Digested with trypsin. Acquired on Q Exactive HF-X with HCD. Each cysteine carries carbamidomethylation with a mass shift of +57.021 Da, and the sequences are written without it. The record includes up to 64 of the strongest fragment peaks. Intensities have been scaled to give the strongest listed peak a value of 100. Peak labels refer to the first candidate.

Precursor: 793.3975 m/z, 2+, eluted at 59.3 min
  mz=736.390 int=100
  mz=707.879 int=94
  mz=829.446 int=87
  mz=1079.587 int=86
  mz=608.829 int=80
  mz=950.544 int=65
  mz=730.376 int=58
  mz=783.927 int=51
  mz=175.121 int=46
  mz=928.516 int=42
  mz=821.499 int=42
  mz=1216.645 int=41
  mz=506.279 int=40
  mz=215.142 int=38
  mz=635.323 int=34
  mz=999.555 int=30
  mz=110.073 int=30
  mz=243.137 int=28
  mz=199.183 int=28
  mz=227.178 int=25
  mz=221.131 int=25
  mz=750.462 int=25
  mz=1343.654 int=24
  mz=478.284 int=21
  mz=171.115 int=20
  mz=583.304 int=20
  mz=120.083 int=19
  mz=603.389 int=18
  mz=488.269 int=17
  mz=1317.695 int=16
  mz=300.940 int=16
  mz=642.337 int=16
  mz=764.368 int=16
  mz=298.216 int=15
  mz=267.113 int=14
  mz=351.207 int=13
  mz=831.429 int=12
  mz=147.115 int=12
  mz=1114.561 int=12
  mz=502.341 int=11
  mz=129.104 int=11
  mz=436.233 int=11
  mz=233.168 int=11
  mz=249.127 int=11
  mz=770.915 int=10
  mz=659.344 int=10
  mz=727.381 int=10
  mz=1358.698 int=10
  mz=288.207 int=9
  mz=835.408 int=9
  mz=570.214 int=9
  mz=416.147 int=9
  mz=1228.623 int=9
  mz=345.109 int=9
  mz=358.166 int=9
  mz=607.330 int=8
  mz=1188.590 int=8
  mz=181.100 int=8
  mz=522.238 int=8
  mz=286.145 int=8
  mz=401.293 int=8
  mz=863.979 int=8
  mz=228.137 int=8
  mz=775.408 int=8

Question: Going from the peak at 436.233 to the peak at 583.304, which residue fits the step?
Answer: Here the gap is 147.071, a match for phenylalanine (F) with its residue mass of 147.068.

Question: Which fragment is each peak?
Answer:
y1 +R 175.121
y3 +NF 436.233
y4 +F 583.304
y5 +F 730.376
y6 +V 829.446
y7 +V 928.516
y8 +A 999.555
y10 +ND 1228.623
y11 +D 1343.654
b2 +IE 243.137
b3 +D 358.166
b5-NH3 570.214
a2 215.142
DAV internal 286.145
DND internal 345.109
DNDA internal 416.147
immonium F 120.083

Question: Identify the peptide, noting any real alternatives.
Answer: IEDNDAVVFFNFR - very high